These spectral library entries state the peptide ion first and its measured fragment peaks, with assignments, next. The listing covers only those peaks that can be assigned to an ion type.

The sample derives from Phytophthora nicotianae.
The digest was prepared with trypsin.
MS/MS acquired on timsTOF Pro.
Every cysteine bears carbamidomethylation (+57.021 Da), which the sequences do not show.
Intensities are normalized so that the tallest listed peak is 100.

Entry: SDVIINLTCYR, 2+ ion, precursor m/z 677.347
302.14 18 b3
387.23 4 a4
415.22 22 b4
498.21 10 y3
526.78 1 y8^2+
528.31 8 b5
599.26 35 y4
625.32 6 b6-NH3
712.35 22 y5
755.43 7 b7
808.38 2 y6-H2O
826.39 96 y6
922.45 4 y7-NH3
939.48 100 y7
1035.54 4 y8-NH3
1052.56 40 y8
1151.62 9 y9
Estimated confidence: firm

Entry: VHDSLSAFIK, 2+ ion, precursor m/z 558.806
237.13 2 b2
260.20 1 y2
352.16 3 b3
407.27 2 y3
565.33 2 y5
621.30 4 b6-H2O
639.31 3 b6
678.42 2 y6
692.34 2 b7-H2O
710.34 4 b7
765.45 8 y7
829.43 2 a8
857.41 14 b8
880.48 47 y8
970.51 2 b9
1017.55 56 y9
1116.61 100 precursor
Estimated confidence: firm